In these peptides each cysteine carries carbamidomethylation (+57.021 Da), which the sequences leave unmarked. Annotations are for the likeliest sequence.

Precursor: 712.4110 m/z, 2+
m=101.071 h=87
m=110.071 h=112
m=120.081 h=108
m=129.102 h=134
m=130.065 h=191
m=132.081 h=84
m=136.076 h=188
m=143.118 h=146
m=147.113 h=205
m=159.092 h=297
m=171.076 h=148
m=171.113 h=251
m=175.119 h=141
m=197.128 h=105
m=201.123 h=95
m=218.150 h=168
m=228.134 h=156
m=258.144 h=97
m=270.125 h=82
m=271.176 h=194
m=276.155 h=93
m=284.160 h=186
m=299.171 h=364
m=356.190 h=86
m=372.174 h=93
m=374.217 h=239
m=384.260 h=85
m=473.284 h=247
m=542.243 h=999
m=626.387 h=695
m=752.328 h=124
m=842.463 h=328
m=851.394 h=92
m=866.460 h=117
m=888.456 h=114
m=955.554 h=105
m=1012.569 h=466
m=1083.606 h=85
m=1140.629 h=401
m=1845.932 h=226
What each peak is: 147.113 y1, 218.150 y2, 626.387 y6, 842.463 y8, 955.554 y9, 1012.569 y10, 1083.606 y11, 1140.629 y12, 171.113 b2, 129.102 y1-H2O, 201.123 y2-NH3, 143.118 a2, 228.134 int(GIG), 299.171 int(GIGA)
Best candidate: IGIGAGLESPPTIAK (prob. 99%)
Cleavages seen: 9 of 14
Protein: Titin isoform X1 (ttn.1, A0AC58GHJ4)
Location: 11965-11979
Order taken from the database: I1-G2, E8-S9, P10-I13

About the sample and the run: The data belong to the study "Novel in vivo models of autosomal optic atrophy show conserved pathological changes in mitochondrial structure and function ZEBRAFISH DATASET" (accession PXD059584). Taxon: Danio rerio. The sample: material: larval heads. Protease for the digest: trypsin. MS/MS acquired on Q Exactive. Where isotope peaks gave a fragment's charge, it was converted to its singly charged m/z.